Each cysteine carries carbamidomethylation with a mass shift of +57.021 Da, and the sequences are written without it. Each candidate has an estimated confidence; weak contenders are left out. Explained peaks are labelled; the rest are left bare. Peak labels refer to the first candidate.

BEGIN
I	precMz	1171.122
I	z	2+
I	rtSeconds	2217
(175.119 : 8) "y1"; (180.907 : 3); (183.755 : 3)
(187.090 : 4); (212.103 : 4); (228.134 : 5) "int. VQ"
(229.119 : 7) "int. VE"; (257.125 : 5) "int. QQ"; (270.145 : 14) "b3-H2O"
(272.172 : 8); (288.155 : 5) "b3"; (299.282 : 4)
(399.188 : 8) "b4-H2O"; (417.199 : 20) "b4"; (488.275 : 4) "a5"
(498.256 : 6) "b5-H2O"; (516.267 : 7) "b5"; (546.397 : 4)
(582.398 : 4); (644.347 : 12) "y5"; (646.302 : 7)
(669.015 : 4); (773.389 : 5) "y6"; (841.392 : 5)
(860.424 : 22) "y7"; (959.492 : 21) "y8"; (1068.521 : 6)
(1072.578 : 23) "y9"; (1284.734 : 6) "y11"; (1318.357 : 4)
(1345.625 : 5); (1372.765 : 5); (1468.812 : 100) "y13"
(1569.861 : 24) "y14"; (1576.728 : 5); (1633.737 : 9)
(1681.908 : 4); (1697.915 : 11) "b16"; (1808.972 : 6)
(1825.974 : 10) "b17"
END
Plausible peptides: {"TSVEVQQTPSLVIVSEQQNVR": "confident, 99%"}
Formula: C99H169N29O36; Matched intensity: 77%; Cleavages seen: 13 of 20; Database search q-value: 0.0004; Protein match: Secretion system C-terminal sorting domain-containing protein (Fjoh_1269, A5FKG0); Protein's organism: Flavobacterium johnsoniae; Order not fixed by the main ion series: T1-V3, P9-S10, L11-V12, Q18-V20

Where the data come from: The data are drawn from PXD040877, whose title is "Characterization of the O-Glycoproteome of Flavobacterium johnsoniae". The sample was obtained from Flavobacterium johnsoniae UW101. Experimental condition: strain: UW101; extract: SDS-PAGE gel bands, trypsin digest. Proteins were digested with trypsin. These spectra were measured on Orbitrap Fusion Lumos.